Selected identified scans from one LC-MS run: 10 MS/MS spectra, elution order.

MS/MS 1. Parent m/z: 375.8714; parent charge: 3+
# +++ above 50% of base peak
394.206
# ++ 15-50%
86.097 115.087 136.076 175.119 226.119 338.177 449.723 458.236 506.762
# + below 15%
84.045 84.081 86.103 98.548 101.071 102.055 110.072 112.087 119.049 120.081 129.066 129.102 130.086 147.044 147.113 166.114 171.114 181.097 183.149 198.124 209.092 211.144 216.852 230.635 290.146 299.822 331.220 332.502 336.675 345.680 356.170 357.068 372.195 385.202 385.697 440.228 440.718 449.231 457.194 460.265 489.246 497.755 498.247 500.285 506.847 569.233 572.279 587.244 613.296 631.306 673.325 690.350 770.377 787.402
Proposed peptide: LPQPTEERR (high)
Assignments:
ion	m/z
Imm-E-H2O	84.05
Imm-L/I	86.10
Imm-Q	101.07
Imm-E	102.06
Imm-R-NH3	112.09
y2(2+)	166.11
y1	175.12
a2	183.15
PQ-CO internal	198.12
b2	211.14
PQ internal	226.12
y3(2+)	230.64
y2	331.22
y5-H2O(2+)	336.68
y8(3+)	338.18
y5(2+)	345.68
y6-H2O(2+)	385.20
y6-NH3(2+)	385.70
y6(2+)	394.21
y7-H2O(2+)	449.23
y7-NH3(2+)	449.72
PTEE internal	457.19
y7(2+)	458.24
y3	460.27
y8-H2O(2+)	497.76
y8-NH3(2+)	498.25
y8(2+)	506.76
y4-NH3	572.28
PTEER internal	613.30
y5-NH3	673.33
y5	690.35
y6-NH3	770.38
y6	787.40

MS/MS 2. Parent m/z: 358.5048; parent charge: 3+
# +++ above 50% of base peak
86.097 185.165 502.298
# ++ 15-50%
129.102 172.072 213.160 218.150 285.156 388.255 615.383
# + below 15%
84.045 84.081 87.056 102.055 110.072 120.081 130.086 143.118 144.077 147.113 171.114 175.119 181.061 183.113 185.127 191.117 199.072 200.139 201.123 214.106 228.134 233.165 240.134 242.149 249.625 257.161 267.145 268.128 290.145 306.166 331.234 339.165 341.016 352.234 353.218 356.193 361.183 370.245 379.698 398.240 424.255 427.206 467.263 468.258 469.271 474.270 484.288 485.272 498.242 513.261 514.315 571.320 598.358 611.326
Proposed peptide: EDAFIAHDR (high)
Assignments:
ion	m/z
Imm-E-H2O	84.05
Imm-L/I	86.10
a1	102.06
Imm-H	110.07
Imm-F	120.08
y1	175.12
y3(2+)	214.11
y4(2+)	249.63
y2	290.15
y5(2+)	306.17
y6(2+)	379.70
y3	427.21
y4	498.24
y5	611.33
Further peaks fit a co-eluting peptide: VLNGIAK [z=2] - y1 147.11, b2 213.16, y2 218.15, y3 331.23, y4 388.26, y5 502.30, y6 615.38

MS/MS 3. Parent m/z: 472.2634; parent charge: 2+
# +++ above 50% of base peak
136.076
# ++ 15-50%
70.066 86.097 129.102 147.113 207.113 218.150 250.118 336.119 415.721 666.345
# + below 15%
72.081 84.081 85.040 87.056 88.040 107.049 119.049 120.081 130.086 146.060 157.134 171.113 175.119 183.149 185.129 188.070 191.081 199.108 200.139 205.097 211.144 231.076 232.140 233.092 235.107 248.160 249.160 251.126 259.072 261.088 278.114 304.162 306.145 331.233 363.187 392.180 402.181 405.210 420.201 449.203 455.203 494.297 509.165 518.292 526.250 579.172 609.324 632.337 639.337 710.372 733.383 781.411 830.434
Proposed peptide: LPTNLTER (high)
Assignments:
ion	m/z
Imm-P	70.07
Imm-L/I	86.10
Imm-N	87.06
y1	175.12
a2	183.15
b2	211.14
y2	304.16
y3	405.21
y7(2+)	415.72
y4	518.29
y5	632.34
y6	733.38
y7	830.43
Further peaks fit a co-eluting peptide: NYGDYIAK [z=2] - y1 147.11, y2 218.15, b2 278.11, y3 331.23, y4 494.30, y5 609.32, y6 666.35

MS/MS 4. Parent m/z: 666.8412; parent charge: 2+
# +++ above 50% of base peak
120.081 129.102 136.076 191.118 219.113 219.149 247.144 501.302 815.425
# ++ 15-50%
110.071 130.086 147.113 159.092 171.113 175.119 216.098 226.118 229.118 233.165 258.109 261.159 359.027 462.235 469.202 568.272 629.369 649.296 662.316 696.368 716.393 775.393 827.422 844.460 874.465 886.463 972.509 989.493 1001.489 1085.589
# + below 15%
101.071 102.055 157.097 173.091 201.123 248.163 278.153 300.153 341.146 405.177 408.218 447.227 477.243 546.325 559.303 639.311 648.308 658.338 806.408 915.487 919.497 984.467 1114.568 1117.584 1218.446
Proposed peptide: TNKDVLAEWEK (fairly high)
Assignments:
ion	m/z
Imm-E	102.06
y1-H2O	129.10
y1-NH3	130.09
y1	147.11
Imm-W	159.09
b2	216.10
y3	462.24
y9(2+)	559.30
y5	662.32
y6	775.39
y7	874.47
y8	989.49
y9	1117.58
Further peaks fit a co-eluting peptide: VFLGAQSGAPGSIK [z=2] - b2 247.14, y5 501.30, y8 716.39, y10 915.49, y11 972.51, y12 1085.59

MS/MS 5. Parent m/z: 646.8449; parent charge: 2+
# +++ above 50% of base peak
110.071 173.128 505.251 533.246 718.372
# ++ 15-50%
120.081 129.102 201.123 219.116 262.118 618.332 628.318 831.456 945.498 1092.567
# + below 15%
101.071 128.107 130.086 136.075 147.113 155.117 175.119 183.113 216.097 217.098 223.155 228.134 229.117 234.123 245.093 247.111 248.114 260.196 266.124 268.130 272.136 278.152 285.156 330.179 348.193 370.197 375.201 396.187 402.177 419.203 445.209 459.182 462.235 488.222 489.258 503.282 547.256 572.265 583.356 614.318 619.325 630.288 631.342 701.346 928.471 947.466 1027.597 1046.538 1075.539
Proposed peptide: TVFNISQNELK (high)
Assignments:
ion	m/z
Imm-Q	101.07
Imm-F	120.08
y1-H2O	129.10
y1-NH3	130.09
y1	147.11
a2	173.13
b2-H2O	183.11
b2	201.12
SQ internal	216.10
NI internal	228.13
FN-CO internal	234.12
y2	260.20
FN internal	262.12
b3-H2O	330.18
b3	348.19
FNI internal	375.20
b4-NH3	445.21
SQNE internal	459.18
b4	462.24
y4	503.28
y5-NH3	614.32
y5	631.34
y6-NH3	701.35
y6	718.37
y7	831.46
y8-NH3	928.47
y8	945.50
y9-NH3	1075.54
y9	1092.57

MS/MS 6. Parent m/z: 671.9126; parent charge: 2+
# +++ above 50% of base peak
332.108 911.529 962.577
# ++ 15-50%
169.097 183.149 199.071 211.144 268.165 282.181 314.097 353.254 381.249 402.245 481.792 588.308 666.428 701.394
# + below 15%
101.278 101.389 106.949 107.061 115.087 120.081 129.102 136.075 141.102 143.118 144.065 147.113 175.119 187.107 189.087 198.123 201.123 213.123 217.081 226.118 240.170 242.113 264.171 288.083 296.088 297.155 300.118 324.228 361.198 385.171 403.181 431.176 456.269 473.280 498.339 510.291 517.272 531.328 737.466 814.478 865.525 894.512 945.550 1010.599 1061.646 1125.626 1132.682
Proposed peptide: LPAVPQAPAPLIR (high)
Assignments:
ion	m/z
y1	175.12
a2	183.15
b2	211.14
b3-H2O	264.17
PAV internal	268.17
b3	282.18
PQA internal	297.16
PLI internal	324.23
a4	353.25
b4	381.25
y9-NH3(2+)	473.28
y9(2+)	481.79
y4	498.34
y10(2+)	531.33
y6	666.43
y7	737.47
y8	865.53
y9-NH3	945.55
y9	962.58
y10	1061.65
y11	1132.68
Further peaks fit a co-eluting peptide: DTDVPLIADGGLR [z=2] - b2 217.08, b3 332.11, y4 402.25, b4 431.18, y5 517.27, y6 588.31, y7 701.39, y8 814.48, y9 911.53, y10 1010.60, y11 1125.63

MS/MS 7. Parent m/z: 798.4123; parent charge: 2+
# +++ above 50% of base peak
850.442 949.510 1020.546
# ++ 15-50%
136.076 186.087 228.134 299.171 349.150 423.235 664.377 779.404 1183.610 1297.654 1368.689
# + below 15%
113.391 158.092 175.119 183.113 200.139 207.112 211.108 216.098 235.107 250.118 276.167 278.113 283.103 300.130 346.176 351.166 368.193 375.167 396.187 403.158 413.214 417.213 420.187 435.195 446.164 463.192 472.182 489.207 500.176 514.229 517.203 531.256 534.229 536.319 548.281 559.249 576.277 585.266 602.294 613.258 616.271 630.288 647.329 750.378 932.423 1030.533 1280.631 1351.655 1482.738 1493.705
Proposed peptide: INANYAVADQIFTR (high)
Assignments:
ion	m/z
Imm-Y	136.08
y1-NH3	158.09
y1	175.12
NA internal	186.09
a2	200.14
YA-CO internal	207.11
b2-NH3	211.11
b2	228.13
YA internal	235.11
NY-CO internal	250.12
y2	276.17
NY internal	278.11
b3	299.17
NAN internal	300.13
ANY internal	349.15
b4-NH3	396.19
b4	413.21
y7-NH3(2+)	417.21
ANYA internal	420.19
y3	423.24
NANY internal	463.19
y4	536.32
a5	548.28
b5-NH3	559.25
b5	576.28
b6-NH3	630.29
y5	664.38
y6	779.40
y7	850.44
y8	949.51
y9	1020.55
y10	1183.61
y11-NH3	1280.63
y11	1297.65
y12-NH3	1351.66
y12	1368.69
y13	1482.74

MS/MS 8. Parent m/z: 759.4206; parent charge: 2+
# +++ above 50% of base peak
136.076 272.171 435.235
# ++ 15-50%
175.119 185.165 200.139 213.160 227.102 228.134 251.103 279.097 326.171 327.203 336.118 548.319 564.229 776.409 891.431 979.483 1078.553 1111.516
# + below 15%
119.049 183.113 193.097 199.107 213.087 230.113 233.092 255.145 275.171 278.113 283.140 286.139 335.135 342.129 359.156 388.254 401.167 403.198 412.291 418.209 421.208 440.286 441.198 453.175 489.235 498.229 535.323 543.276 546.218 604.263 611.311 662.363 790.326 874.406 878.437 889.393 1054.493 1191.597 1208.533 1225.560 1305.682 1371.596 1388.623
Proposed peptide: VLNIVTNNDFIGAK (high)
Assignments:
ion	m/z
a2	185.17
y2-H2O	200.14
b2	213.16
y3	275.17
b3	327.20
y4	388.25
a4	412.29
b4	440.29
y5	535.32
y8	878.44
y9	979.48
y10	1078.55
y12	1305.68

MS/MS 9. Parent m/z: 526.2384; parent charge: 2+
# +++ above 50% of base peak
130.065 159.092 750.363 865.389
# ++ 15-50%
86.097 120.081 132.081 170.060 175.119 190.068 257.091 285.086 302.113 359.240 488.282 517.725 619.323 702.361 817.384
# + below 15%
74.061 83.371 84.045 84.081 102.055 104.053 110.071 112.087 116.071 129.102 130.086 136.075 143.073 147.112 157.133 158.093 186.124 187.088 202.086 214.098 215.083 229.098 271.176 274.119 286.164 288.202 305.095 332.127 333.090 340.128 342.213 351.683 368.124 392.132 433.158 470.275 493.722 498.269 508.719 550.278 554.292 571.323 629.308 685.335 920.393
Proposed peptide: WDMMEALR (high)
Assignments:
ion	m/z
Imm-E-H2O	84.05
Imm-L/I	86.10
Imm-E	102.06
Imm-M	104.05
Imm-R-NH3	112.09
y1-NH3	158.09
Imm-W	159.09
y1	175.12
y2-NH3	271.18
a2	274.12
y2	288.20
b2	302.11
MEA internal	332.13
y3-NH3	342.21
y3	359.24
MME internal	392.13
b3	433.16
y4-H2O	470.28
y4	488.28
precursor-NH3(2+)	517.73
y5	619.32
y6	750.36
y7	865.39

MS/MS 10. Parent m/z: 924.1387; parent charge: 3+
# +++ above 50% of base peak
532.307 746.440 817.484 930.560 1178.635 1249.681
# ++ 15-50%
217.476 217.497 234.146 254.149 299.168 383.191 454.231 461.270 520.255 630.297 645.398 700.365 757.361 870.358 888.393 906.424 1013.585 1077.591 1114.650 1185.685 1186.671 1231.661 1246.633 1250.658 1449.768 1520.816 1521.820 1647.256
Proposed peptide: ASIAEMATMGTSVASIATM[Oxidation]IATIANLSK (fairly high)
Assignments:
ion	m/z
y2	234.15
b3-H2O	254.15
b5-H2O	454.23
y4	461.27
y5	532.31
y6	645.40
y7	746.44
b8-H2O	757.36
y8	817.48
b9-H2O	888.39
y9	930.56
y10	1077.59
y11-CH4SO	1114.65
y11	1178.64
y12-CH4SO	1185.69
y12-H2O	1231.66
y12	1249.68
y15	1520.82
y15 13C	1521.82

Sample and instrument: The sample derives from Segatella baroniae B14. The sample: strain: B14; material: cells; medium: M2-B. The protease here was trypsin. MS instrument: Q Exactive HF | fragmentation: HCD.